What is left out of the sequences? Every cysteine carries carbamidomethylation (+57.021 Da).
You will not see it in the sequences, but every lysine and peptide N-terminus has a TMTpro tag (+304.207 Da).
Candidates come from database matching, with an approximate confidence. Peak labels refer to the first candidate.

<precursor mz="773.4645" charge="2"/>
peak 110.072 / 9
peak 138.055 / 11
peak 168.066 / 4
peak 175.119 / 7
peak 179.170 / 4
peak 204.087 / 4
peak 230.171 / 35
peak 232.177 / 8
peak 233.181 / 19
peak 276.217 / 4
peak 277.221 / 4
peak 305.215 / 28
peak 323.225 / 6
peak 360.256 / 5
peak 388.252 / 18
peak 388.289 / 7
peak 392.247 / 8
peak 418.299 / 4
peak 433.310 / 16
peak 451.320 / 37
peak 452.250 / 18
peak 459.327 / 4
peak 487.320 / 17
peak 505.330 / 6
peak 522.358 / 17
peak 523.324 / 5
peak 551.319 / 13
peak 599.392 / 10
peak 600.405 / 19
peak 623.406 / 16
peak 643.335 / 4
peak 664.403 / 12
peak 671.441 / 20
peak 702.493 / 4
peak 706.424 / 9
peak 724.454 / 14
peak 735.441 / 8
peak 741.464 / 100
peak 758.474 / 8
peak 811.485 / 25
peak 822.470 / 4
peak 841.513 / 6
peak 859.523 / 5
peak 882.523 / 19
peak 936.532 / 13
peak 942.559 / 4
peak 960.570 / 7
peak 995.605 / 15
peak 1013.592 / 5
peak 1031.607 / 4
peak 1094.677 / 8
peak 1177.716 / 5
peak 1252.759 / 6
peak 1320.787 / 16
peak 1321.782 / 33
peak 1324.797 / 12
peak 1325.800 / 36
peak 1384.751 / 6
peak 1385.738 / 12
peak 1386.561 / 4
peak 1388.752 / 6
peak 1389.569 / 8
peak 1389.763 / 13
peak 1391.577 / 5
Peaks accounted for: 451.320 = y1 +K | 522.358 = y2 +A | 623.406 = y3 +T | 724.454 = y4 +T | 811.485 = y5 +S | 882.523 = y6 +A | 995.605 = y7 +L | 1094.677 = y8 +V | 452.250 = b1 +M(ox) | 551.319 = b2 +V | 664.403 = b3 +L | 735.441 = b4 +A | 822.470 = b5 +S | 433.310 = y1-H2O | 505.330 = y2-NH3 | 487.320 = b2-CH4SO | 600.405 = b3-CH4SO | 671.441 = b4-CH4SO | 758.474 = b5-CH4SO | 859.523 = b6-CH4SO | 960.570 = b7-CH4SO | 1031.607 = b8-CH4SO | 523.324 = a2 | 741.464 = prec-CH4SO^2+ | 305.215 = cleaved tag
Best candidate: M(ox)VLASTTAK
How sure: tentative
Close rivals: M(ox)VIASTTAK, tentative
Mass alone cannot separate the I and L versions.
Precursor neutral mass: 1544.914 Da

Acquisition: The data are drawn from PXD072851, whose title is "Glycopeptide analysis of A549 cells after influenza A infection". Recorded for this sample: organism: Homo sapiens; influenza A virus; strain: A549; material: cells; fraction: F13. Proteolytic enzyme: trypsin. Fragmentation type: HCD.